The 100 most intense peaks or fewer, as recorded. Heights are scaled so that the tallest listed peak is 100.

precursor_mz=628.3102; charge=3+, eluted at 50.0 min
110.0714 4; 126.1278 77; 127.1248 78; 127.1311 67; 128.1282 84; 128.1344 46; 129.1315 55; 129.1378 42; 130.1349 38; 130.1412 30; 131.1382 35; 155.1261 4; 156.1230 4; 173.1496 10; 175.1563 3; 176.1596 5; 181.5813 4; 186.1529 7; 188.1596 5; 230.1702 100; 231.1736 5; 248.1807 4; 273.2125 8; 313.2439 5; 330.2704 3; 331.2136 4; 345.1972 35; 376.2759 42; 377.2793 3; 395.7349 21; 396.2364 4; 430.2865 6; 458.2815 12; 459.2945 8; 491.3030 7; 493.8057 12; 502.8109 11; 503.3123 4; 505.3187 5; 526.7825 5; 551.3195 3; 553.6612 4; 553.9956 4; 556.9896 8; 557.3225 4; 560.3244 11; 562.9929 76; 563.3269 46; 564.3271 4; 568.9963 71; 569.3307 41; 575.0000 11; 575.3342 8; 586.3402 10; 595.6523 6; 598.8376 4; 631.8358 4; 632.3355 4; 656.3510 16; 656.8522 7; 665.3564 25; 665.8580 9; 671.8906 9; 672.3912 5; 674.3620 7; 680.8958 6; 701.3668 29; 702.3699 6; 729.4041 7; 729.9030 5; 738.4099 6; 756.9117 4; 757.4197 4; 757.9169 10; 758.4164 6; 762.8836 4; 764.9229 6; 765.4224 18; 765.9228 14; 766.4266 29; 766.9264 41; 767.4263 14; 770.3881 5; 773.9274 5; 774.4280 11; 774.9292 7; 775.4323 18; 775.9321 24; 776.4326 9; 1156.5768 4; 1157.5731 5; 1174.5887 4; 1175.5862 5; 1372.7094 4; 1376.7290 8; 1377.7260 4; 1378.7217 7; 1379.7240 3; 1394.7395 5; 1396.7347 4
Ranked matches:
1. [TMT6plex]-DLQDS[Phospho]K[TMT6plex]S[Phospho]DK[TMT6plex]: confident
Molecular formula: C65[13C]12H132N15[15N]3O31P2
Calculated monoisotopic mass: 1881.9095 Da
Intensity explained: 51%
Bond coverage: 6 of 8
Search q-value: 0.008
From protein: Casein kinase II subunit beta (PF3D7_1103700, Q8IIW5)
Residues: 9-17
Species: Plasmodium falciparum
Residues the ladder does not order: S5-S7
Interpreted peaks:
126.1278 → reporter
127.1248 → reporter
127.1311 → reporter
128.1282 → reporter
128.1344 → reporter
129.1315 → reporter
129.1378 → reporter
130.1349 → reporter
130.1412 → reporter
131.1382 → reporter
230.1702 → intact tag
231.1736 → intact tag isotope
345.1972 → b_1
376.2759 → y_1
377.2793 → y_1 isotope
430.2865 → a_2
458.2815 → b_2
459.2945 → y_4-H3PO4^2
491.3030 → y_2
560.3244 → y_3-H3PO4
586.3402 → b_3
595.6523 → precursor-H3PO4^3
701.3668 → b_4
702.3699 → b_4 isotope
770.3881 → b_5-H3PO4

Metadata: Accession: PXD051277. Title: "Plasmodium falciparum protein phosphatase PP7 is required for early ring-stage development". The sample comes from Plasmodium falciparum 3D7. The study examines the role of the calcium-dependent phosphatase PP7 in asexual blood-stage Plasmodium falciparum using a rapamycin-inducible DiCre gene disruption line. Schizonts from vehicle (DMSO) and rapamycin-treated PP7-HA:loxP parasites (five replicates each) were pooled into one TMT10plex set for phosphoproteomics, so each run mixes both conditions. Sample details: strain: 3D7 DiCre PP7-HA:loxP; material: schizonts (saponin-lysed parasite pellet); medium: RPMI 1640 with Albumax II in human erythrocytes; extract: SMOAC phosphopeptide enrichment, basic reversed-phase fractionation; tmt channels: vehicle (DMSO) vs rapamycin-induced PP7 disruption, 5 each; fraction: fraction 4. For digestion, trypsin was used. Instrument: Orbitrap Eclipse, HCD.